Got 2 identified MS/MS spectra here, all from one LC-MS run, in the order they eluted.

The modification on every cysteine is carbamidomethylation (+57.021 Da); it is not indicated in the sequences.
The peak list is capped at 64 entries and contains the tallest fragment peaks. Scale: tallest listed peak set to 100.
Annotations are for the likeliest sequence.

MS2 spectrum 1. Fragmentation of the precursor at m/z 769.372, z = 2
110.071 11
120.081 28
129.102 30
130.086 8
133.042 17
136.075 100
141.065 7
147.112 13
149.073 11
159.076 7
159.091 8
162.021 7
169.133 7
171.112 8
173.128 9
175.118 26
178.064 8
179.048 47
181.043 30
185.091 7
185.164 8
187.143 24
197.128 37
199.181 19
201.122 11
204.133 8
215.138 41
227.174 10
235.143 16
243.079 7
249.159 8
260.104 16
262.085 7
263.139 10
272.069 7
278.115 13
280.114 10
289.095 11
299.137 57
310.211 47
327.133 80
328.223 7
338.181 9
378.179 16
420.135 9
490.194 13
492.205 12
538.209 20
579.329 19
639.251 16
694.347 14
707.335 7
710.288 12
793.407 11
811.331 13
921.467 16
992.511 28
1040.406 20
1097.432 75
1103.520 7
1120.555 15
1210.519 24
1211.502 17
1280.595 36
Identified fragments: 147.11 -> y1, 378.18 -> y3, 538.21 -> y4, 639.25 -> y5, 710.29 -> y6, 811.33 -> y7, 492.21 -> y9++, 1040.41 -> y10, 1097.43 -> y11, 1210.52 -> y12, 215.14 -> b2, 328.22 -> b3, 129.10 -> y1-H2O, 130.09 -> y1-NH3, 201.12 -> y2-NH3, 197.13 -> b2-H2O, 310.21 -> b3-H2O, 187.14 -> a2, 133.04 -> immonium C(cam)
Likeliest peptide: ITIIGGGDTATCCAK
Reliability: 99%
Bonds covered: 11 of 14 | Organism: Homo sapiens

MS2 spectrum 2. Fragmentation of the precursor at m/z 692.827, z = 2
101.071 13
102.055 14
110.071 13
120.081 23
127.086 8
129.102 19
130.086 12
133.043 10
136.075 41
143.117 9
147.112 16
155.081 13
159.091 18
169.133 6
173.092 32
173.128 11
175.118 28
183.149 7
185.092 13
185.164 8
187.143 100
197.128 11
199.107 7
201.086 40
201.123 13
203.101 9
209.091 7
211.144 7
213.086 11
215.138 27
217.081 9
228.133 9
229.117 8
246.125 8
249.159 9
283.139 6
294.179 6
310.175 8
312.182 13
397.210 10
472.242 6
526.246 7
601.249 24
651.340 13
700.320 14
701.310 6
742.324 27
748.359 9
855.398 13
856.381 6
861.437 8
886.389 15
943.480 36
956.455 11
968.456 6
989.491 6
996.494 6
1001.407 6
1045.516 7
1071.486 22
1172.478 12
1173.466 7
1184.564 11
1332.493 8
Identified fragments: 147.11 -> y1, 310.18 -> y2, 397.21 -> y3, 526.25 -> y4, 742.32 -> y6, 855.40 -> y7, 956.46 -> y8, 1071.49 -> y9, 1184.56 -> y10, 201.09 -> b2, 129.10 -> y1-H2O, 130.09 -> y1-NH3, 173.09 -> a2, 102.06 -> immonium E, 136.08 -> immonium Y
Likeliest peptide: AELDTLSEESYK
Reliability: 99%
Bonds covered: 9 of 11

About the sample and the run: The material is from Homo sapiens. Experimental condition: material: saliva. The proteins had been digested by trypsin. Instrument: Q Exactive (fragmentation by HCD).